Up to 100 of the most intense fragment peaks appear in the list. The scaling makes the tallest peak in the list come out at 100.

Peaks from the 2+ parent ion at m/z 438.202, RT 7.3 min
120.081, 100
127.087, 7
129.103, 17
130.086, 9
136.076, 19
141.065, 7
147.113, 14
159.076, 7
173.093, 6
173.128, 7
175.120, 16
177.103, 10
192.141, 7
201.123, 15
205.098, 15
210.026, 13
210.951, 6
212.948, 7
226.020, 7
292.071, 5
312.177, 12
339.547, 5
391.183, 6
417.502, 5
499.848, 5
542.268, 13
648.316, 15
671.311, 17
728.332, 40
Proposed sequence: FGETEHR (confidence 0.99)
Formula: C37H54N12O13; Calculated monoisotopic mass: 874.3933 Da; Share of listed intensity explained: 54%; Bonds covered: 5 of 6; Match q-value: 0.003; Source protein: Maltase-glucoamylase (MGAM, O43451); Protein's organism: Homo sapiens; Precursor neutral mass: 874.389 Da
Peak identities: 120.08 = Imm-F, 175.12 = y1, 177.10 = a2, 205.10 = b2, 312.18 = y2, 542.27 = y4, 671.31 = y5, 728.33 = y6

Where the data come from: The sample derives from Homo sapiens. Metaproteomics of stool from recurrent Clostridioides difficile infection patients treated with lyophilized fecal microbiota transplant (LFMT) or lyophilized sterile fecal filtrate (LSFF), at baseline and 24 weeks after treatment. The investigational products themselves were also compared, split into soluble and insoluble fractions. The runs here appear to be the investigational product fractions. For digestion, trypsin was used. The spectra come from Orbitrap Exploris 480, and fragmentation was by HCD.